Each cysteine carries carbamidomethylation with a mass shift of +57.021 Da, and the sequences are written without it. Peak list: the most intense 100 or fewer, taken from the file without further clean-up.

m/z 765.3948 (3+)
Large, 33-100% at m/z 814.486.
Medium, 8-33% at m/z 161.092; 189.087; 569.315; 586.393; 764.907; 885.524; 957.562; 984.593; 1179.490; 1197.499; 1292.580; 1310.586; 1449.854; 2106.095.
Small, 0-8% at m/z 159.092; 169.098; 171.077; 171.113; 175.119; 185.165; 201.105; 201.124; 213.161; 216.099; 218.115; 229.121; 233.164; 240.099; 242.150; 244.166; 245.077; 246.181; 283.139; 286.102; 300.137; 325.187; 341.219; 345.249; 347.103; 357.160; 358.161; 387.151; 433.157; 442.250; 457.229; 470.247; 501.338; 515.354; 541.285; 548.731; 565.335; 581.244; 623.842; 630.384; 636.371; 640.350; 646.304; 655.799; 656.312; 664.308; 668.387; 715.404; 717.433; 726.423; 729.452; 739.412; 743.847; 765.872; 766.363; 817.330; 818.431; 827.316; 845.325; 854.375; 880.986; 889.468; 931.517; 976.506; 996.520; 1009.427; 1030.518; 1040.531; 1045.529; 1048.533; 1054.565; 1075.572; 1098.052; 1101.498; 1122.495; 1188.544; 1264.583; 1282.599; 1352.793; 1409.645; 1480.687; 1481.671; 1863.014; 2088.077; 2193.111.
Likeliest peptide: TSS[Formyl]ETSSHPPGTIVAPMAGLVVK - probable
PTMs: formylation on S3
Chemical formula: C99H164N26O34S
Error: +0.1 ppm
Intensity explained: 70%
Backbone bonds with an ion: 16 of 22
Order not fixed by the main ion series: S3-E4, S6-H8, P10-G11, G19-L20, V22-K23
Matched peaks: 246.181 y2+, 345.249 y3+, 515.354 y5+, 586.393 y6+, 717.433 y7+, 814.486 y8+, 885.524 y9+, 984.593 y10+, 1352.793 y14+, 1449.854 y15+, 880.986 y18++, 931.517 y19++, 2106.095 y21+, 2193.111 y22+, 189.087 b2+, 433.157 b4+, 845.325 b8+, 548.731 b11++, 1197.499 b12+, 1310.586 b13+, 655.799 b13++, 1409.645 b14+, 1480.687 b15+, 668.387 y14-NH3++, 2088.077 y21-H2O+, 171.077 b2-H2O+, 286.102 b3-H2O+, 827.316 b8-H2O+, 1179.490 b12-H2O+, 1292.580 b13-H2O+, 161.092 a2+, 817.330 a8+, 1282.599 a13+, 169.098 int(AP), 171.113 int(VA), 185.165 int(IV-CO), 213.161 int(IV), 242.150 int(AGL), 245.077 int(S[Formyl]E), 300.137 int(APM), 341.219 int(AGLV), 357.160 int(PMAG), 470.247 int(PMAGL), 565.335 int(PPGTIV), 569.315 int(PMAGLV)

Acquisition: In terms of species, the sample is from Arabidopsis thaliana. Digest: trypsin. The instrument was Q Exactive HF. Fragments with a clear isotope pattern were recalculated as singly charged ions.